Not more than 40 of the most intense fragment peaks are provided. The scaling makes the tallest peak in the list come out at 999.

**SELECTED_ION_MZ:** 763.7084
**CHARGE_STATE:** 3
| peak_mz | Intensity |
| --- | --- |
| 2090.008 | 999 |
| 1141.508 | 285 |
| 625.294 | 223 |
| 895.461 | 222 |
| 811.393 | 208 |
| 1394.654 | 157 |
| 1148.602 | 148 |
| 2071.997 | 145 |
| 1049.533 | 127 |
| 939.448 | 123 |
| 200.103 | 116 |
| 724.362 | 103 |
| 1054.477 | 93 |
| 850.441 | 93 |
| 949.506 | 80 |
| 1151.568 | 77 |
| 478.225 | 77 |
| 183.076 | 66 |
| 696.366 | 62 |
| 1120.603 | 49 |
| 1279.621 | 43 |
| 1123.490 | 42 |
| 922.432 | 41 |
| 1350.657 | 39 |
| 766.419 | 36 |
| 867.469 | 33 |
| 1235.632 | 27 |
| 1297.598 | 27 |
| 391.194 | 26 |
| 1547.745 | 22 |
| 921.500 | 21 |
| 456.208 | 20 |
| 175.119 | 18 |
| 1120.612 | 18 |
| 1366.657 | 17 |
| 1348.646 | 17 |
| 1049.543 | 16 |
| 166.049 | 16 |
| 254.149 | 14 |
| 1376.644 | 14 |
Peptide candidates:
  AQPLRAEEPGVSDQSVFSSER (very high)
PTMs: none; Chemical formula: C96H153N29O36; Calculated mass: 2288.1033 Da; Explained intensity: 89%; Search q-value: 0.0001; Taxon: Mus musculus; Measured neutral mass: 2288.103 Da; Order not shown by the fragments: A1-Q2, P3-E7, S19-E20
Fragment ions: {"y19": 2090.008, "y10": 1141.508, "y5": 625.294, "b8": 895.461, "y7": 811.393, "y13": 1394.654, "b11": 1148.602, "y19-H2O": 2071.997, "b10": 1049.533, "y8": 939.448, "b2": 200.103, "y6": 724.362, "y9": 1054.477, "y4": 478.225, "b2-NH3": 183.076, "internal PLRAEE": 696.366, "y10-H2O": 1123.490, "y8-NH3": 922.432, "b13": 1350.657, "b7": 766.419, "a8": 867.469, "b12": 1235.632, "y12": 1297.598, "y3": 391.194, "b15-H2O": 1547.745, "internal PGVSD": 456.208, "y1": 175.119, "a11": 1120.612, "internal PGV": 254.149, "y13-H2O": 1376.644}

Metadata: The sample comes from Mus musculus. Recorded for this sample: strain: GC-1 spermatogonial cell line; material: cell lysate; extract: anti-Flag immunoprecipitation, in-gel digest. The proteins had been digested by trypsin. The measurements were made on Orbitrap Fusion Lumos. Note that fragments of known charge are reported as if singly charged.